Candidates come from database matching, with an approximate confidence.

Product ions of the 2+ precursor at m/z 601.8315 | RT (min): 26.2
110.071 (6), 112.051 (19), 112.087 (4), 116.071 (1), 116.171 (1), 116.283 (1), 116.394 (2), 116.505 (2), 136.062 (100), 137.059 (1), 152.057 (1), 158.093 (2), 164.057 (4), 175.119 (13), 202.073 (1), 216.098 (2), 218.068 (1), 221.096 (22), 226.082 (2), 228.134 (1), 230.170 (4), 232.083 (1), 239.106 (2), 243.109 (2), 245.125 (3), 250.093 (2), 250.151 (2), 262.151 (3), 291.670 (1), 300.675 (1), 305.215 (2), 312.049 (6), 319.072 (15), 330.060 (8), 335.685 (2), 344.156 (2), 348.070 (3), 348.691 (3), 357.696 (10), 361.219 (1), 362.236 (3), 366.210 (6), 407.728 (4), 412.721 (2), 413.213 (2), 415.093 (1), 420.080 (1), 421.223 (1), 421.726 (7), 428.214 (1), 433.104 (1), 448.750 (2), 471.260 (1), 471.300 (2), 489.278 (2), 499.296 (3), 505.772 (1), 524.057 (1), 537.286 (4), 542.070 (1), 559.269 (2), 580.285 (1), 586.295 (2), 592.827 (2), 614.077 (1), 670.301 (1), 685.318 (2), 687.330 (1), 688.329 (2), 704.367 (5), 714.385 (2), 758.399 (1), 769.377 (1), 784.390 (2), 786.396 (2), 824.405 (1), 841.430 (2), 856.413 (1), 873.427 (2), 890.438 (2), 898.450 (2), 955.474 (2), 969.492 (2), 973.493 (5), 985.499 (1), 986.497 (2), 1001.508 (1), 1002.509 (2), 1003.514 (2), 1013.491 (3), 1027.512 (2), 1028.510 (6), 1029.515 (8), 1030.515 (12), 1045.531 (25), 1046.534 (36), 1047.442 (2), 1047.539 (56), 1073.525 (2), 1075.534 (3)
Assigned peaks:
y1 +R 175.119
y2 +S 262.151
y3 +V 361.219
y4 +Q 489.278
y6 +TN 704.367
y7 +H 841.430
b1 +(tmtpro)-G 362.236
b2 +H 499.296
b4 +TN 714.385
b4++ 357.696
b5++ +Q 421.726
b6++ +V 471.260
y1-NH3 158.093
y2-NH3 245.125
y5-NH3 586.295
y7-NH3 824.405
b4-H2O++ 348.691
b5-H2O++ 412.721
b5-NH3++ 413.213
b7-H2O++ 505.772
a2 471.300
precursor-H2O++ 592.827
H immonium 110.071
R-NH3 immonium 112.087
whole tag 305.215
Assignment: (tmtpro)-GHTNQVSR (99%)
Mods: a TMTpro tag on the N-terminus
Chemical formula: C43[13C]7H84N16[15N]2O16
Theoretical neutral mass: 1201.6488 Da
Precursor error: -0.3 ppm
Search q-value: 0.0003

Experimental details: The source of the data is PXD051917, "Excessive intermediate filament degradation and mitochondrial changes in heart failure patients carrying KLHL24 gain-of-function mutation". Source organism: Homo sapiens. Protein cleavage by trypsin. The measurements used Orbitrap Exploris 480 as the mass spectrometer and HCD for fragmentation.